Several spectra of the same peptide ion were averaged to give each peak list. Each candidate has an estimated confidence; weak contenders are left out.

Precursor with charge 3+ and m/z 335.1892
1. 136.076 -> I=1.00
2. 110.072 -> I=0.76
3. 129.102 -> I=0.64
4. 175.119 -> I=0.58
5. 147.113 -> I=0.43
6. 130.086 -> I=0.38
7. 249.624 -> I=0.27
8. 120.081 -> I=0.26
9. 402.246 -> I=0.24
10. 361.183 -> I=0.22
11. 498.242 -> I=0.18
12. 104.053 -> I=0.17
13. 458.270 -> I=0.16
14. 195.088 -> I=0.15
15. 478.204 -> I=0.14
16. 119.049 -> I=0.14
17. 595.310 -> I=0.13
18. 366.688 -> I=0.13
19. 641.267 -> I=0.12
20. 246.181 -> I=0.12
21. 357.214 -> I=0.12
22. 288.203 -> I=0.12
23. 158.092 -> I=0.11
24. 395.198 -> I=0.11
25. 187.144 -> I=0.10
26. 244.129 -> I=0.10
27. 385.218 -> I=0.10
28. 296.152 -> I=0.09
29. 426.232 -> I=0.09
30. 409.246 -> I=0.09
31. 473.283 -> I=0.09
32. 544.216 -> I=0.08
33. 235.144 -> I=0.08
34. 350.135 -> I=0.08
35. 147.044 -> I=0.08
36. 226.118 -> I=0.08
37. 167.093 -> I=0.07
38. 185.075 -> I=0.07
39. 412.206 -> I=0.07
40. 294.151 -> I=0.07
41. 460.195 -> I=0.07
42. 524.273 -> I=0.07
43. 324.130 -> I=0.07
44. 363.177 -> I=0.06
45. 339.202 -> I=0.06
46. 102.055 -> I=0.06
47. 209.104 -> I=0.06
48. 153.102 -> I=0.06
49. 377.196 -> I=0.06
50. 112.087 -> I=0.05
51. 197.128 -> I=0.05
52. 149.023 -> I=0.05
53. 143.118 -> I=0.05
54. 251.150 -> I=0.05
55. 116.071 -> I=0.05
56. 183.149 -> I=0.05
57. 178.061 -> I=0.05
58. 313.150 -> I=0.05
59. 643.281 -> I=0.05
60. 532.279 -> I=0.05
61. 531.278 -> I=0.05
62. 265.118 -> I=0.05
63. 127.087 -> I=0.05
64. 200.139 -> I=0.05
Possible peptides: {"KDISSANLR": "confident, 99%"}
Modified residues: none; Formula: C41H74N14O15; Calculated mass: 1002.5458 Da; Backbone bonds with an ion: 6 of 8; Protein: Uncharacterized protein YggE (yggE, P0ADS6); Position in protein: 84-92; Organism: Escherichia coli
Peak labels: 175.12 = y1; 288.20 = y2; 402.25 = y3; 473.28 = y4; 244.13 = b2; 357.21 = b3; 531.28 = b5; 158.09 = y1-17; 385.22 = y3-17; 226.12 = b2-18; 339.20 = b3-18; 426.23 = b4-18; 112.09 = immonium R-17

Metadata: The biological source of the sample is Escherichia coli. Frag. method: HCD.